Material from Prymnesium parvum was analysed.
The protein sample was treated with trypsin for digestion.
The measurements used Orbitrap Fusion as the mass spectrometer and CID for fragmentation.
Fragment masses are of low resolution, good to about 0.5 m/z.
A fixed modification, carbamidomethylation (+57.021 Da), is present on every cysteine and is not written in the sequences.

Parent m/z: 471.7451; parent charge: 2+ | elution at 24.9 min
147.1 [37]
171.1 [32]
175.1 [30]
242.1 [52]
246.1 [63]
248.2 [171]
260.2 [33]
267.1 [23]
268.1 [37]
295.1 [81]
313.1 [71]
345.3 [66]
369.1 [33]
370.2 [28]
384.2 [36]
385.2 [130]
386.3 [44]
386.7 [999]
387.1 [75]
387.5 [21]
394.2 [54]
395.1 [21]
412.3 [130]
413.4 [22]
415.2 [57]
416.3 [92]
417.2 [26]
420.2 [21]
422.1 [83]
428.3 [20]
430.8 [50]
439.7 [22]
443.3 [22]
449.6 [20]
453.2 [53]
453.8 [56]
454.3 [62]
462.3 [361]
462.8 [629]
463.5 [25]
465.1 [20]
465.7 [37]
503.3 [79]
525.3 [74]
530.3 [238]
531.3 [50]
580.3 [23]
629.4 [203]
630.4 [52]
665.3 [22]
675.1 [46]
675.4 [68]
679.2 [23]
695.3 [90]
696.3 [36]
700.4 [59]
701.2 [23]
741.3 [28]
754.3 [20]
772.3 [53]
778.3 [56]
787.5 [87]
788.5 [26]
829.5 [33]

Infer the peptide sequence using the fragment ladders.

Charge 2+ and m/z 471.7451 put the neutral mass of the precursor at 941.476 Da.

y series, read from the C-terminus, starting from water plus a proton (19.018):
y1 147.1: +128.1 = K/Q
y2 248.2: +101.1 = T
y4 420.2: +172.0 = possibly A + T, or D + G
y(n) 675.4: +255.2 = possibly R + V
y(n) 829.5: +154.1 = possibly G + P
Between the last y ion and the whole peptide (MH+): 113.0 = L/I

In the b series, reading runs from the N-terminus and begins at a proton (1.007):
b2 171.1: +170.1 = possibly A + V, or G + L/I
b3 268.1: +97.0 = P
b5 422.1: +154.0 = possibly G + P
b7 580.3: +158.2 = possibly A + S, or G + T
b8 695.3: +115.0 = D
Mass difference, last b ion to MH+ minus H2O: 229.2 = possibly D + N, or K/Q + T

From b 171.1, y 829.5 and the neutral mass: 57.1 = G
From b 422.1, y 420.2 and the neutral mass: 101.2 = T
From b 580.3, y 420.2 and the neutral mass: 57.0 = G

The steps fix LGP[154.0 Da]TGDT(K/Q), where a mass stands for residues that they leave open. Any L could be I.

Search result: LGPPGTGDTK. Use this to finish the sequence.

PG weighs 154.074, for the gap of 154.0.
Whole peptide: calculated 941.482 Da, measured 941.476.

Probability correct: 0.99
Fragment ions:
| m/z | ion |
|---|---|
| 147.1 | y1 |
| 171.1 | b2 |
| 248.2 | y2 |
| 268.1 | b3 |
| 345.3 | y3-H2O |
| 386.7 | y8 2+ |
| 420.2 | y4 |
| 422.1 | b5 |
| 462.8 | parent-H2O 2+ |
| 503.3 | y5-H2O |
| 580.3 | b7 |
| 675.4 | y7 |
| 695.3 | b8 |
| 696.3 | b8 isotope |
| 754.3 | y8-H2O |
| 778.3 | b9-H2O |
| 829.5 | y9 |